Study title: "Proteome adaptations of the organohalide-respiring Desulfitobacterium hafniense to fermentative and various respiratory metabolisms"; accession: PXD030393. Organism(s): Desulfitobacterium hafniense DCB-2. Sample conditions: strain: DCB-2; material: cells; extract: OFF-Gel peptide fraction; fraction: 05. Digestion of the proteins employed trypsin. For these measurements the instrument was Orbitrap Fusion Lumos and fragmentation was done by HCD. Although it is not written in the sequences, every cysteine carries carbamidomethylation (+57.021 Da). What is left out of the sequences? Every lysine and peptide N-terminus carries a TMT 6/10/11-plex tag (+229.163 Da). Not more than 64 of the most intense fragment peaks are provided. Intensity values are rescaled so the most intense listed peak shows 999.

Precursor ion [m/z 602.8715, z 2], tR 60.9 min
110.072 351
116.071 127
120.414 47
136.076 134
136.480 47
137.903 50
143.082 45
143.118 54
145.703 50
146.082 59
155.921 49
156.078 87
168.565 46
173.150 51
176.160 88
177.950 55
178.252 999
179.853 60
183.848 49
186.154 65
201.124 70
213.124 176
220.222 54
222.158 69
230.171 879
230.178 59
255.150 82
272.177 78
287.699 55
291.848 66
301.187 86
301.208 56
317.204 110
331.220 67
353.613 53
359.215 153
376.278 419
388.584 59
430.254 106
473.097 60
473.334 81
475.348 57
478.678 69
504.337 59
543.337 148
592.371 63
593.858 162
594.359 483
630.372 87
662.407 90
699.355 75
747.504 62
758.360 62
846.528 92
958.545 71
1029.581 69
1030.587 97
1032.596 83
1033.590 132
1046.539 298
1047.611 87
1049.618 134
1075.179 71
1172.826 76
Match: EALSAQK (almost certain, 98%)
Elemental formula: C47[13C]8H95N11[15N]2O16 | Monoisotopic mass: 1203.7229 Da | Error: +4.6 ppm | Share of listed intensity explained: 32% | Bonds covered: 6 of 6 | Organism: Desulfitobacterium hafniense | Neutral mass: 1203.728 Da | Residues the ladder does not order: none
What each peak is: 230.171 [intact tag] | 331.220 [a_1] | 359.215 [b_1] | 376.278 [y_1] | 430.254 [b_2] | 504.337 [y_2] | 543.337 [b_3] | 594.359 [prec-NH3 2+] | 630.372 [b_4] | 662.407 [y_4] | 846.528 [y_6]